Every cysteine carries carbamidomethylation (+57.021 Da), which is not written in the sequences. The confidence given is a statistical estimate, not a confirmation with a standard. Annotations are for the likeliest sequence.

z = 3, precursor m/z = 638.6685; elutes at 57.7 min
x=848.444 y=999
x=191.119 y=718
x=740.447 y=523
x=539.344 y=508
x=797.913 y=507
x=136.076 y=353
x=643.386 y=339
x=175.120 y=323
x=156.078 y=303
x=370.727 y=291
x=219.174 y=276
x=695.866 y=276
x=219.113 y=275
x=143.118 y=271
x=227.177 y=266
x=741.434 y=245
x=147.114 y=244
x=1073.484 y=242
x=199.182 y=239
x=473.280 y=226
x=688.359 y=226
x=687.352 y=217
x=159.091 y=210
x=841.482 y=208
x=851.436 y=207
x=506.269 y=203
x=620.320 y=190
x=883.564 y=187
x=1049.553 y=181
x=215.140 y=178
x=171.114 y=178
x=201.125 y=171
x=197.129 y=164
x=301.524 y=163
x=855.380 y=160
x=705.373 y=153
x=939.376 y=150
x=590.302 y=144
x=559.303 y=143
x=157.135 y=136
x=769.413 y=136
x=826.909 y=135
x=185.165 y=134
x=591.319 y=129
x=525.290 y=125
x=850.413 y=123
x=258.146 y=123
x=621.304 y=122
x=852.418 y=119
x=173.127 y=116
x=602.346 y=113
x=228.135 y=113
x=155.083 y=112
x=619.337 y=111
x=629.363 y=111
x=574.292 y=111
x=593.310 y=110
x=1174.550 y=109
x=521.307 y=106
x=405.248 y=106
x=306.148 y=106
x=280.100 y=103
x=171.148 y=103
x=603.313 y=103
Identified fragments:
y16++: 848.444
a2: 191.119
y7: 740.447
y15++: 797.913
y6: 643.386
y1: 175.120
y7++: 370.727
y13++: 695.866
b2: 219.113
int GI-CO: 143.118
b10: 1073.484
y4: 473.280
y13-NH3++: 687.352
y8: 841.482
y10: 1049.553
int GI: 171.114
y14++: 769.413
int PG: 155.083
b11: 1174.550
int FTG: 306.148
Peptide matches:
  AFTGFIVEADTPGIQIGR plus a sodium ion in place of a proton (+21.982 Da), site not determined, probability 0.90
Observed mass: 1912.984 Da

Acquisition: The sample originates from Homo sapiens. The sample: material: kidney biopsy, formalin-fixed paraffin-embedded; clinical group: focal segmental glomerulosclerosis (children). The digestion used trypsin. Instrument and fragmentation method: Q Exactive HF, HCD.